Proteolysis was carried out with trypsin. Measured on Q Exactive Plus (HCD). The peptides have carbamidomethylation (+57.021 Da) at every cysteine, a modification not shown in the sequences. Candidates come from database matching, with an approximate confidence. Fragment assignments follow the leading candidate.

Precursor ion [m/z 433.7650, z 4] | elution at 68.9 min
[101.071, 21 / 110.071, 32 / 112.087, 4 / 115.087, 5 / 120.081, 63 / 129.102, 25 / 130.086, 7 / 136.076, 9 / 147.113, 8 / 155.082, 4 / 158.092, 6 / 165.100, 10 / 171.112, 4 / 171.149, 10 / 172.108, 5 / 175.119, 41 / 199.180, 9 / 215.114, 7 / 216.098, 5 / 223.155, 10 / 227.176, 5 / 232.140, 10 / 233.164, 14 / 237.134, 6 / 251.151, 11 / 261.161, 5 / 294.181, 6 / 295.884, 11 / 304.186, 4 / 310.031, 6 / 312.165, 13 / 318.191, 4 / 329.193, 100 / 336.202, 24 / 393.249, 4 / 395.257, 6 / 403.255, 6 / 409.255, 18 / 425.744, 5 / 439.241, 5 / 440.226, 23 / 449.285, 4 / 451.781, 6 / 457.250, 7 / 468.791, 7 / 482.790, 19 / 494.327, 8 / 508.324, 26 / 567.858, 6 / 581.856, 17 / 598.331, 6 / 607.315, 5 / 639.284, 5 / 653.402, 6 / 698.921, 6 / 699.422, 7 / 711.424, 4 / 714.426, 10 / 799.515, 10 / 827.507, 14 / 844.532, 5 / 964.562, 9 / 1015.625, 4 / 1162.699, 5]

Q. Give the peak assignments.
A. y1 +R 175.119, y2 +G 232.140, y3 +P 329.193, y3++ 165.100, y4 +Q 457.250, y12++ 698.921, b3 +VVH 336.202, b4 +L 449.285, b7++ +SLR 403.255, b8++ +P 451.781, b9++ +I 508.324, b10 +F 1162.699, b10++ 581.856, y1-NH3 158.092, y2-NH3 215.114, y3-NH3 312.165, y4-H2O 439.241, y4-NH3 440.226, b3-H2O 318.191, a2 171.149, internal PG 155.082, internal HL-CO 223.155, internal IF-CO 233.164, internal VH 237.134, internal HL 251.151, internal IF 261.161, immonium Q 101.071, immonium H 110.071, immonium R-NH3 112.087, immonium F 120.081, y12++ 13C 699.422

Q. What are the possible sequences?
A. {"VVHLSLRPIFLQPGR": "99%"}

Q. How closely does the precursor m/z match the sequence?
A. The calculated value is m/z 433.7650, and the resulting error is +0.1 ppm.

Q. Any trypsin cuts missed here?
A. Zero.

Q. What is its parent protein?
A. Protein RRP5 homolog (PDCD11, Q14690), residues 340 to 354.

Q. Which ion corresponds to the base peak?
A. Ion: y3. m/z: 329.193. Corresponds to the last 3 residues (PGR), charge 1+.